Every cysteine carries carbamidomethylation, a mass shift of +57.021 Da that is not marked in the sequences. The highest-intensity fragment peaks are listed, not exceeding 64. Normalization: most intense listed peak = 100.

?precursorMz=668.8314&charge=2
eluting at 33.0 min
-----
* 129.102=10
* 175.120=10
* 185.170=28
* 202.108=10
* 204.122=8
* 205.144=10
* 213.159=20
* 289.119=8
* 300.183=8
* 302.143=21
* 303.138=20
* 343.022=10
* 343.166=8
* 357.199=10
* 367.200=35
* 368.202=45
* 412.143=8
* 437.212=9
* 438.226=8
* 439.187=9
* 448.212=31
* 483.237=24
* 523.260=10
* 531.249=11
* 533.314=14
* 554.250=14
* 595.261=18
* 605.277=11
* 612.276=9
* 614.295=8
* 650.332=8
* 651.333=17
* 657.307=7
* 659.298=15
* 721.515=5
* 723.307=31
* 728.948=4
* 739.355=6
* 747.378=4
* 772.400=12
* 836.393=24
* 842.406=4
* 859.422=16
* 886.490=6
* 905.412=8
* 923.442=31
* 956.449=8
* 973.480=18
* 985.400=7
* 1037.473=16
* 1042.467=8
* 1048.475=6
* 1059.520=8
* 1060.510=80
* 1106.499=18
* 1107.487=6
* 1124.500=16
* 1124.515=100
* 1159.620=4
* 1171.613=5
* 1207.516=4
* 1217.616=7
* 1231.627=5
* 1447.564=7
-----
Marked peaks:
| m/z | ion |
|---|---|
| 175.12 | y(1) |
| 448.21 | y(4) |
| 595.26 | y(5) |
| 723.31 | y(6) |
| 836.39 | y(7) |
| 923.44 | y(8) |
| 1037.47 | y(9) |
| 1124.50 | y(10) |
| 213.16 | b(2) |
| 531.25 | y(5)-CH4SO |
| 772.40 | y(7)-CH4SO |
| 859.42 | y(8)-CH4SO |
| 905.41 | y(8)-H2O |
| 1106.50 | y(10)-H2O |
| 1107.49 | y(10)-NH3 |
| 554.25 | y(10)-NH3^2 |
Hits:
1. LVSNSLQM(+15.99)GTDR, probability 99%
Mods: oxidation on M8
Elemental formula: C53H93N17O21S
Precursor error: +2.2 ppm
Intensity explained: 29%
Backbone bonds with an ion: 8 of 11
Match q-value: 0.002
Observed mass: 1335.648 Da

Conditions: Source organism: Arabidopsis thaliana. The proteins underwent trypsin digestion. Measurements were performed with TripleTOF 5600 as the instrument.